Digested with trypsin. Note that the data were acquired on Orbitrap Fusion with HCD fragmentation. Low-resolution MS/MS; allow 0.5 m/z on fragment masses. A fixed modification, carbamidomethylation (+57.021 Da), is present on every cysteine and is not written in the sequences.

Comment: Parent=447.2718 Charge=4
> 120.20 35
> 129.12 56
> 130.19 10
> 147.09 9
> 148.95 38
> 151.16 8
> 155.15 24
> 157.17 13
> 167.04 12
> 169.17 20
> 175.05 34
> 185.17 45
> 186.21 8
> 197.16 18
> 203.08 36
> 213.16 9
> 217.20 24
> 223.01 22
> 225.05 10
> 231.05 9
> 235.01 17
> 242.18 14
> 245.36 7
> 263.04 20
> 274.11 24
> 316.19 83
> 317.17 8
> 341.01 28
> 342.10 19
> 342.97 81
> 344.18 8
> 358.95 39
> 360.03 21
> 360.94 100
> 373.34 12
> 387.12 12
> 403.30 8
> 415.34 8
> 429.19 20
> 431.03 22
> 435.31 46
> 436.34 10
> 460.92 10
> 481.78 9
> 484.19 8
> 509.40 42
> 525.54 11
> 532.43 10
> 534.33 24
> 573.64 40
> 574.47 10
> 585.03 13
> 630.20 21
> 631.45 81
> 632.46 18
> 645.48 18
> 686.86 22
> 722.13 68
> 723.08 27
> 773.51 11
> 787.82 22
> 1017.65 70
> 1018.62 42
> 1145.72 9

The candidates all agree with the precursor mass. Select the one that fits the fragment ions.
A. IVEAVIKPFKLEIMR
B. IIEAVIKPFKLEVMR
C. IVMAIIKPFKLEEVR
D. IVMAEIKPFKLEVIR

It is C, IVMAIIKPFKLEEVR. Matches among the b and y ions: 6 for A, 6 for B, 21 for C and 10 for D.

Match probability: 0.99
Peak assignments: immonium F (120.20) | y(1)+ (175.05) | a(2)+ (185.17) | b(2)+ (213.16) | y(2)+ (274.11) | a(3)+ (316.19) | y(6)++ or a(4)+ (387.12) | y(3)+ (403.30) | b(4)+ (415.34) | y(7)++ (460.92) | y(12)+++ (481.78) | y(8)++ (509.40) | y(13)+++ (525.54) | y(9)++ (573.64) | y(10)++ (630.20) | y(5)+ (645.48) | y(11)++ (686.86) | y(12)++ (722.13) | y(6)+ (773.51) | y(13)++ (787.82) | y(8)+ (1017.65) | y(8)+ M+1 (1018.62) | y(9)+ (1145.72)